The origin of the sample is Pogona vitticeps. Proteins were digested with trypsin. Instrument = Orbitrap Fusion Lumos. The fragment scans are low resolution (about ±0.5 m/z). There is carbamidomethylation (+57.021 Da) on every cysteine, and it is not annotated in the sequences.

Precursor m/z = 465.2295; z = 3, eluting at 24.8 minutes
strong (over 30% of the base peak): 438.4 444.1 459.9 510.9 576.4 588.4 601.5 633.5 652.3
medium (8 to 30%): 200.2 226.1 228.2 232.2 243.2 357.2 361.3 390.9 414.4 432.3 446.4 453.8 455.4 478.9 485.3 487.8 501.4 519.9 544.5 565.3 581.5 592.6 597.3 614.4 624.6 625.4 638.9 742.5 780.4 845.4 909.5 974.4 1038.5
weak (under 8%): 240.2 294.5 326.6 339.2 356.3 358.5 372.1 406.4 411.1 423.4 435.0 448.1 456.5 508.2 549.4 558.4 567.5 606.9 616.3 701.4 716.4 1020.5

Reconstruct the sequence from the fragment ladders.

At charge 3+, a precursor m/z of 465.2295 gives a neutral mass of 1392.667 Da.

The y series is read from the C-terminus and starts from water plus a proton (19.018):
y2 232.2: +213.2 = a gap (could be G + R, or N + V, in either order)
y3 361.3: +129.1 = E
y4 508.2: +146.9 = tentatively F, or M(+15.99)
y5 565.3: +57.1 = G
y6 652.3: +87.0 = S
y7 780.4: +128.1 = K/Q
y8 909.5: +129.1 = E
y9 1038.5: +129.0 = E
Mass difference, last y ion to MH+: 355.2 = an unread stretch

b series, read from the N-terminus, beginning at a proton (1.007):
b2 243.2: +242.2 = a gap (could be E + L/I, or K/Q + N, in either order)
b3 356.3: +113.1 = L/I
b4 485.3: +129.0 = E
b5 614.4: +129.1 = E
b6 742.5: +128.1 = K/Q

The steps fix [gap 242.2]LEE(K/Q)SG[gap 146.9]E[gap 213.2], where a mass stands for residues that they leave open. L stands for leucine or isoleucine, which have the same mass.

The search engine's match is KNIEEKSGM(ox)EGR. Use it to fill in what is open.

- KN: calculated 242.138, observed 242.2
- M(ox): calculated 147.035, observed 146.9
- GR: calculated 213.123, observed 213.2
The peptide's calculated mass is 1392.667 Da.

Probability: 99%
Peaks accounted for: 633.5 (y11++), 444.1 (b8++), 652.3 (y6+), 576.4 (y10++), 601.5 (b11-H2O++), 510.9 (y9-H2O++), 519.9 (y9++), 1038.5 (y9+), 565.3 (y5+), 455.4 (y8++), 909.5 (y8+), 780.4 (y7+), 446.4 (y8-H2O++), 232.2 (y2+), 226.1 (b2-NH3+), 614.4 (b5+), 485.3 (b4+), 361.3 (y3+), 390.9 (y7++), 742.5 (b6+), 597.3 (b5-NH3+), 243.2 (b2+), 326.6 (y6++), 406.4 (b7-H2O++), 508.2 (y4+), 356.3 (b3+), 567.5 (y10-H2O++), 1020.5 (y9-H2O+), 339.2 (b3-NH3+)